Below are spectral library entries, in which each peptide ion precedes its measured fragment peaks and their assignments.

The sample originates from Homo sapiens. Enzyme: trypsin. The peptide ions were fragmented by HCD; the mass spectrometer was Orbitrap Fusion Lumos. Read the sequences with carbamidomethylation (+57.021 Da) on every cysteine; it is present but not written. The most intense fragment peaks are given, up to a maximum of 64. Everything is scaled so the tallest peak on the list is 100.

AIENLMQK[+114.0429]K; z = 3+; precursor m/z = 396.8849
110.071 / 6;
115.050 / 11;
120.080 / 11;
129.102 / 27 y1-H2O;
130.086 / 6 y1-NH3;
136.075 / 16;
141.102 / 9;
143.118 / 5;
147.112 / 14 y1;
157.133 / 100 a2;
173.128 / 7;
175.118 / 15;
178.217 / 29;
181.060 / 4;
185.128 / 20 b2;
199.071 / 5;
200.139 / 10;
201.123 / 5;
209.054 / 5;
215.138 / 5;
216.098 / 5;
217.138 / 4;
226.082 / 20;
228.135 / 4;
244.092 / 26;
271.140 / 9;
274.188 / 4;
294.146 / 5;
306.699 / 15;
311.169 / 6;
314.178 / 10;
325.200 / 5;
332.230 / 11;
339.167 / 12 int(IEN-H2O);
349.184 / 13;
353.197 / 4;
354.176 / 9;
357.178 / 13 int(IEN);
362.671 / 5;
386.241 / 7;
389.251 / 24 y2;
401.215 / 6;
415.737 / 4;
428.217 / 9 b4;
442.279 / 9;
443.263 / 10;
460.290 / 9;
465.248 / 4;
499.300 / 23 y3-H2O;
500.287 / 29 y3-NH3;
502.247 / 9 int(MQK[+114.0429]);
517.311 / 16 y3;
534.665 / 4;
541.301 / 9 b5;
548.277 / 5;
588.352 / 5;
591.330 / 20;
596.364 / 5;
645.366 / 12;
648.351 / 31 y4;
704.410 / 5;
744.436 / 12;
761.432 / 13 y5;
875.466 / 5 y6
Posterior probability: 0.99